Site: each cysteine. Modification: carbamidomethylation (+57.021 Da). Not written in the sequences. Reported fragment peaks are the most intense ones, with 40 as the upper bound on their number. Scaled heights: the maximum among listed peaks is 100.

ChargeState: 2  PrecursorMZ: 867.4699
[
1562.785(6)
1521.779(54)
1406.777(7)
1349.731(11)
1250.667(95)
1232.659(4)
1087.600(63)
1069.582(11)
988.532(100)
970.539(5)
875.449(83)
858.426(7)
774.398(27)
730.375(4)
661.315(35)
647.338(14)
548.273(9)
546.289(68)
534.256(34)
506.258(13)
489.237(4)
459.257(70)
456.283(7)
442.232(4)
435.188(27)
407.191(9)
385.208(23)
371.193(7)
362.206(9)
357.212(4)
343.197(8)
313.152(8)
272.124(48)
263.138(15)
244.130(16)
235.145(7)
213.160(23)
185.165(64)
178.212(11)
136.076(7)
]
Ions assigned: 362.21 (y3 +NTK); 459.26 (y4 +P); 546.29 (y5 +S); 661.32 (y6 +D); 774.40 (y7 +L); 875.45 (y8 +T); 988.53 (y9 +I); 1087.60 (y10 +V); 1250.67 (y11 +Y); 1349.73 (y12 +V); 1521.78 (y14 +N[Deamidated]G); 213.16 (b2 +IV); 385.21 (b4 +N[Deamidated]G); 647.34 (b6 +VY); 442.23 (y4-NH3); 858.43 (y8-NH3); 1069.58 (y10-H2O); 1232.66 (y11-H2O); 185.17 (a2); 357.21 (a4); 235.15 (internal VY-CO); 263.14 (internal VY); 272.12 (internal VN[Deamidated]G); 313.15 (internal PNT); 371.19 (internal VN[Deamidated]GV); 435.19 (internal N[Deamidated]GVY); 136.08 (imm Y)
Proposed sequence: IVN[Deamidated]GVYVITLDSPNTK
How sure: confident, 98%
Calculated mass: 1732.9247 Da; Explained intensity: 87%; Bond coverage: 11 of 15; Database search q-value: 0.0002; From protein: Trifunctional enzyme subunit alpha, mitochondrial (LOC113493488, A0A7E5VG73); Residues: 42-57; Order taken from the database: I1-V2, N3-G4, N14-K16

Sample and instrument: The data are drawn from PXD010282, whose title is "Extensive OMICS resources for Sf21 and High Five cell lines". Organisms in this study: Spodoptera frugiperda and Trichoplusia ni. Recorded for this sample: strain: High Five; material: cells; extract: tryptic peptides, high pH reversed-phase prefractionated; method: MaxQuant Andromeda peak list, HCD FTMS. Cleavage enzyme: trypsin. Charge deconvolution was applied to those fragments whose charge was readable.